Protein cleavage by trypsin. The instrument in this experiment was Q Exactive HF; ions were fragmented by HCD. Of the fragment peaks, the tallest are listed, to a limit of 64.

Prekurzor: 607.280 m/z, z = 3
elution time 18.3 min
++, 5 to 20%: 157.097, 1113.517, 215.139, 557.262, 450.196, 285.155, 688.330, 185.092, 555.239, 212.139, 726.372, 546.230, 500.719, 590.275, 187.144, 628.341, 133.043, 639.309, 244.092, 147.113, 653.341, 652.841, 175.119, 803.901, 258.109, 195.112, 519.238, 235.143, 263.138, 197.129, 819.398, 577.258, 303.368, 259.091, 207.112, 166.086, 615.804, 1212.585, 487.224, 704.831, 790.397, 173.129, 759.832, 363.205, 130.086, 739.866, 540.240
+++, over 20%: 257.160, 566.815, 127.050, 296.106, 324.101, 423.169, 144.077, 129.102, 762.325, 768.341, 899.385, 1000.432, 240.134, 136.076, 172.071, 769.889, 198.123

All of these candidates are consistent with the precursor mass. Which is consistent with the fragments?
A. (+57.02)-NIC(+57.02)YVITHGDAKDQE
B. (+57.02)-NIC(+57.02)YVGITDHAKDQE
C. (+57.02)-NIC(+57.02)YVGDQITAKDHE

A - (+57.02)-NIC(+57.02)YVITHGDAKDQE.

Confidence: 85%
Peak identities: Imm-C(cam) = 133.043, Imm-Y = 136.076, a(1)+ = 144.077, b(1)+ = 172.071, internal GDA = 244.092, a(2)+ = 257.160, y(2)-H2O+ = 258.109, y(2)-NH3+ = 259.091, b(2)+ = 285.155, internal C(+57.02)YV = 423.169, y(8)++ = 450.196, y(9)++ = 500.719, y(4)+ = 519.238, y(10)++ = 557.262, y(5)+ = 590.275, y(12)++ = 688.330, y(13)-NH3++ = 759.832, y(7)+ = 762.325, y(13)++ = 768.341, y(8)+ = 899.385, y(9)+ = 1000.432, y(10)+ = 1113.517, y(11)+ = 1212.585